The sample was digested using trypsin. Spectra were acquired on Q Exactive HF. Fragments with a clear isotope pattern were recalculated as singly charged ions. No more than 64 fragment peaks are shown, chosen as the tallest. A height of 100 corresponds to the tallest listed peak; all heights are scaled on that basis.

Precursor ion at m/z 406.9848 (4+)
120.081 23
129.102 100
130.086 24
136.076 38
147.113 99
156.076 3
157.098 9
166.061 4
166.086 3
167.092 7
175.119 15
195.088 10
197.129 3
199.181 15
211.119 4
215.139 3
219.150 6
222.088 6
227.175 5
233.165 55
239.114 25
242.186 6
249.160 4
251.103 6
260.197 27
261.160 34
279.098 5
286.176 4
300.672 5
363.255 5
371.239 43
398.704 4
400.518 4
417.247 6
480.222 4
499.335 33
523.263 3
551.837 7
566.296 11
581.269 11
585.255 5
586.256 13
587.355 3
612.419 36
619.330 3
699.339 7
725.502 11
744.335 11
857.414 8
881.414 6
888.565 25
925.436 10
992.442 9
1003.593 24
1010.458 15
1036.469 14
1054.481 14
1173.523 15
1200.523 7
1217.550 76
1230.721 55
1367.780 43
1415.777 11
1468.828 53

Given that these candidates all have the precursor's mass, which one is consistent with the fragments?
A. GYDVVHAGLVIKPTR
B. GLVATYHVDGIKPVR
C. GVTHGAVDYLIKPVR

Answer: C

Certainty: 99%
Matched peaks: a2 at 129.10, immonium Y at 136.08, b2 at 157.10, int(HG-CO) at 167.09, y1 at 175.12, int(HG) at 195.09, int(PV) at 197.13, int(LI-CO) at 199.18, int(TH-CO) at 211.12, int(LI) at 227.18, int(TH) at 239.11, int(IK) at 242.19, int(DY-CO) at 251.10, int(DY) at 279.10, y6^2+ at 363.26, y3 at 371.24, y4 at 499.34, b6 at 523.26, y9^2+ at 551.84, y10^2+ at 587.36, y5 at 612.42, b12-NH3^2+ at 619.33, y6 at 725.50, y7 at 888.57, y8 at 1003.59, y11 at 1230.72, y12 at 1367.78, y13 at 1468.83